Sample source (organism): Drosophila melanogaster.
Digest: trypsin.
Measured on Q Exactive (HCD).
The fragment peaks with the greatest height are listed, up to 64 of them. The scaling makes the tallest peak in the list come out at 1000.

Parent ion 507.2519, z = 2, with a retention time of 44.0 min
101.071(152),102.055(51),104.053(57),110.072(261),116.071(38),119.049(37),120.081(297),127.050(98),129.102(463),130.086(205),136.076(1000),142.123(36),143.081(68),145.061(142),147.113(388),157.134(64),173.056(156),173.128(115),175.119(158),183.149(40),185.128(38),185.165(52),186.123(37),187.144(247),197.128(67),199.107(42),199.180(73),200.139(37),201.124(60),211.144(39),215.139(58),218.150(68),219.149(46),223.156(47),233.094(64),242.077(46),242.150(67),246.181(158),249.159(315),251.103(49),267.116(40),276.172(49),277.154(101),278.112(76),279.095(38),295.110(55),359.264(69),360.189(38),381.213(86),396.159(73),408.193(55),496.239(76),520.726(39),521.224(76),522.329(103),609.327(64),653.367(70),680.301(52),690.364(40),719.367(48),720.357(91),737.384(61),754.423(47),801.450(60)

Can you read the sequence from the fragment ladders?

A precursor at m/z 507.2519 with charge 2+ means a neutral mass of 1012.489 Da.

y series from the C-terminal end, starting value H2O + H+ (19.018):
y1 147.113: +128.095 = K
y2 246.181: +99.068 = V
y3 359.264: +113.083 = L/I
y4 522.329: +163.065 = Y
y5 653.367: +131.038 = M
y6 754.423: +101.056 = T
The whole peptide (MH+) lies 259.07 above the last y ion, matching a gap, not read here

Combined: {259.07}TMYLVK. These steps give only the mass of each gap. Mass does not tell L from I, so L stands for either.

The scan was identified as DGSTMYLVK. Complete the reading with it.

DGS weighs 259.080, for the gap of 259.07.
Peptide mass: 1012.490 Da (calculated).

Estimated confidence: confident
Explained peaks:
mz,ion
147.113,y1
246.181,y2
359.264,y3
522.329,y4
653.367,y5
754.423,y6
173.056,b2
129.102,y1-H2O
130.086,y1-NH3
737.384,y6-NH3
242.077,b3-H2O
145.061,a2
396.159,int TMY
408.193,int MYL
104.053,M immonium
136.076,Y immonium